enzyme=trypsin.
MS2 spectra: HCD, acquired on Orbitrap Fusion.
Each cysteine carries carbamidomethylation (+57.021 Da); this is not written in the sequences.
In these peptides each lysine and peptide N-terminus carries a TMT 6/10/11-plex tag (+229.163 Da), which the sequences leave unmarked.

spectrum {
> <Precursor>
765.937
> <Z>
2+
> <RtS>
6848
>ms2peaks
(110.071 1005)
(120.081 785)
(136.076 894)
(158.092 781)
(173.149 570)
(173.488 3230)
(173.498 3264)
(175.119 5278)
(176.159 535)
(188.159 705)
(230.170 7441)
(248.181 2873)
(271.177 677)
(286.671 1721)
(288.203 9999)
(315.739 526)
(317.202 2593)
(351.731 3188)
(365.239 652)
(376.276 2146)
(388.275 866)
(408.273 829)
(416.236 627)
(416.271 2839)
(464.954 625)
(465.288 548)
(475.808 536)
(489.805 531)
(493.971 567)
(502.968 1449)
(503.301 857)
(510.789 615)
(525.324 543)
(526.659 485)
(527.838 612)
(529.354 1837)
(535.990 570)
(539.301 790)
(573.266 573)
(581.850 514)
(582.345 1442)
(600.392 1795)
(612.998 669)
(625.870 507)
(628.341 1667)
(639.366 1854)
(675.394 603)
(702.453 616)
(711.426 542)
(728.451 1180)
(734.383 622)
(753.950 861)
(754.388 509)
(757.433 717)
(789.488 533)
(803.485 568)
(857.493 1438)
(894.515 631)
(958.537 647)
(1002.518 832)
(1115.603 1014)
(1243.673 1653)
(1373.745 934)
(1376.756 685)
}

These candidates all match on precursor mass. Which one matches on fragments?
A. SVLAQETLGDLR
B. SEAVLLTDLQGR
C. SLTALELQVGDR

A; SVLAQETLGDLR. b and y ion matches: 12 for A, 2 for B and 2 for C.

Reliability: 0.99
Ion assignments: {"158.092": "y1-NH3", "175.119": "y1", "230.170": "intact tag", "271.177": "y2-NH3", "288.203": "y2", "317.202": "b1", "388.275": "a2", "416.271": "b2", "529.354": "b3", "600.392": "b4", "711.426": "b5-NH3", "728.451": "b5", "857.493": "b6", "958.537": "b7", "1002.518": "y9", "1115.603": "y10", "1243.673": "b10"}